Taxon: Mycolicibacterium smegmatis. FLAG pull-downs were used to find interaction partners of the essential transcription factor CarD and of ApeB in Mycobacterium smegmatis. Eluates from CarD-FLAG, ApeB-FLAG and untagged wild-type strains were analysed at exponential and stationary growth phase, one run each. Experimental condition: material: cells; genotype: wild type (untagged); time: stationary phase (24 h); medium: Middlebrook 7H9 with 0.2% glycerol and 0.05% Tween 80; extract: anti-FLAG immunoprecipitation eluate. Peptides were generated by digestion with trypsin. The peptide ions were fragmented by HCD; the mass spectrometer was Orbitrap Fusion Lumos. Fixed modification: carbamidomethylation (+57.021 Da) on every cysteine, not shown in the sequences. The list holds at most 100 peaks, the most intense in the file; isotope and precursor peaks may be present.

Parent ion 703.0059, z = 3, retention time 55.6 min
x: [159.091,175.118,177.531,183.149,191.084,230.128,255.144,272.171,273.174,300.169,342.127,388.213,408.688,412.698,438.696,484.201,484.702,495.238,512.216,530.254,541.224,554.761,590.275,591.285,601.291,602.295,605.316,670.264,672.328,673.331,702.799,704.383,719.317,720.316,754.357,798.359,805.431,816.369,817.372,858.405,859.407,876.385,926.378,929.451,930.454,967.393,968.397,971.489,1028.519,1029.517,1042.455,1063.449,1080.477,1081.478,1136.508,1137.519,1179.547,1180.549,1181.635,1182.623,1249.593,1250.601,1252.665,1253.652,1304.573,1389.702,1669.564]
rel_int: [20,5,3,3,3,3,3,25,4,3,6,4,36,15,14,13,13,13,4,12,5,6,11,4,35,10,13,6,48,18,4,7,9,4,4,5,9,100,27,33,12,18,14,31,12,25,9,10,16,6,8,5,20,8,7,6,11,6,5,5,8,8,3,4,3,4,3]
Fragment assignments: 175.12 is y1 | 272.17 is y2 | 530.25 is y4 | 601.29 is y5 | 672.33 is y6 | 858.41 is y7 | 971.49 is y8 | 1181.64 is y10 | 1252.67 is y11 | 926.38 is b8 | 512.22 is b9^2 | 1136.51 is b10 | 1249.59 is b11 | 255.14 is y2-17 | 191.08 is a2 | 159.09 is imm W | 273.17 is y2 M+1 | 602.30 is y5 M+1 | 673.33 is y6 M+1 | 859.41 is y7 M+1 | 1137.52 is b10 M+1 | 1250.60 is b11 M+1
Plausible peptides:
* MSDPWTHAPILWAAEEPR | confident, 99%
Formula: C96H139N25O27S | Theoretical neutral mass: 2105.9993 Da | Matched intensity: 35% | Bond coverage: 10 of 17 | Protein's organism: Mycolicibacterium smegmatis | Observed mass: 2105.996 Da
Looks chimeric with: MRPEDIDAGGMETVFPWR, charge 3, m/z 702.99; its peaks: 605.32 is y4 | 704.38 is y5 | 805.43 is y6 | 1042.46 is b10